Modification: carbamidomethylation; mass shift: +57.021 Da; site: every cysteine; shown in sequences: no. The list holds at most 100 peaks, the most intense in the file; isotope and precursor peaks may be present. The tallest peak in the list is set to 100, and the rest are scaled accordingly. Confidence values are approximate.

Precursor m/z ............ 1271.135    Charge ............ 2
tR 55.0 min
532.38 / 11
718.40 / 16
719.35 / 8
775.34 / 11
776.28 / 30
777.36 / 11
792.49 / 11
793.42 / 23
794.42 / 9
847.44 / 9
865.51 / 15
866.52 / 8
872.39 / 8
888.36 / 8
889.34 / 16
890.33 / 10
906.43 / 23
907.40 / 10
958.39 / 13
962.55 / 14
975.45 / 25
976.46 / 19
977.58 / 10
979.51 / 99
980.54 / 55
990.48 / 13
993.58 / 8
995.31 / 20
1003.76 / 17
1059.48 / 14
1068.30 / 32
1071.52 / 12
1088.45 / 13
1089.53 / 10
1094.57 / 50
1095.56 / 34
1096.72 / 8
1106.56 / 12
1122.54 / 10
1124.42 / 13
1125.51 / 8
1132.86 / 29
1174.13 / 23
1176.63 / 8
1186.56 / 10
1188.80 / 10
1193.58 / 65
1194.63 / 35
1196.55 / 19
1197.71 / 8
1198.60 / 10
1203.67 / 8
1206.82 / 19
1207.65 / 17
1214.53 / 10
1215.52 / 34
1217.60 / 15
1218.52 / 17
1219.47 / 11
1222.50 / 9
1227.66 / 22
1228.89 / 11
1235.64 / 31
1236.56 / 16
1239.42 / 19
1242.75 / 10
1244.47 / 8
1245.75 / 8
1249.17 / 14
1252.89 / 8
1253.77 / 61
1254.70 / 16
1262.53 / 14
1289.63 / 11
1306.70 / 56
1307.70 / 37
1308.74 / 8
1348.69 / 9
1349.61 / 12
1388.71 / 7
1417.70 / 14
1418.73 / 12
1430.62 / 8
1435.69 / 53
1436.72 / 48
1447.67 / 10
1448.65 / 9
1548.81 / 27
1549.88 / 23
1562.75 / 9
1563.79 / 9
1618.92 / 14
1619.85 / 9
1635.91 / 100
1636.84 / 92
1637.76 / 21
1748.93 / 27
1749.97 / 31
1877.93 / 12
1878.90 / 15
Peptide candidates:
1. NYEEQEISLEIVDNFWGKVTK, near certain
Modifications: none
Molecular formula: C115H173N27O38
Theoretical neutral mass: 2540.2435 Da
Share of listed intensity explained: 67%
Bond coverage: 14 of 20
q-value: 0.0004
Stretches of unproven order: N1-E3, G17-K21
Peak identities: y5 (532.38); y6 (718.40); y6 M+1 (719.35); b6-17 (776.28); b6-17 M+1 (777.36); b6 (793.42); b6 M+1 (794.42); y7-18 (847.44); y7 (865.51); y7 M+1 (866.52); b7-18 (888.36); b7-17 (889.34); b7-17 M+1 (890.33); b7 (906.43); b7 M+1 (907.40); b8-18 (975.45); y8 (979.51); y8 M+1 (980.54); b8 (993.58); y17^2 (1003.76); y18^2 (1068.30); b9-18 (1088.45); y9 (1094.57); y9 M+1 (1095.56); b9 (1106.56); y10-17 (1176.63); y10 (1193.58); y10 M+1 (1194.63); b10-18 (1217.60); b10-17 (1218.52); b10-17 M+1 (1219.47); b10 (1235.64); b10 M+1 (1236.56); y11-17 (1289.63); y11 (1306.70); y11 M+1 (1307.70); b11 (1348.69); y12-18 (1417.70); b12-17 (1430.62); y12 (1435.69); y12 M+1 (1436.72); b12 (1447.67); b12 M+1 (1448.65); y13 (1548.81); y13 M+1 (1549.88); b13 (1562.75); b13 M+1 (1563.79); y14 (1635.91); y14 M+1 (1636.84); y15 (1748.93); y15 M+1 (1749.97); y16 (1877.93); y16 M+1 (1878.90)

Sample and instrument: Recorded for this sample: run type: standard; material: synthetic tryptic peptide pool. Fragmentation by CID; spectra measured on Orbitrap Fusion ETD. Fragment masses are of low resolution, good to about 0.5 m/z. No biological sample was used; the peptides were synthesised.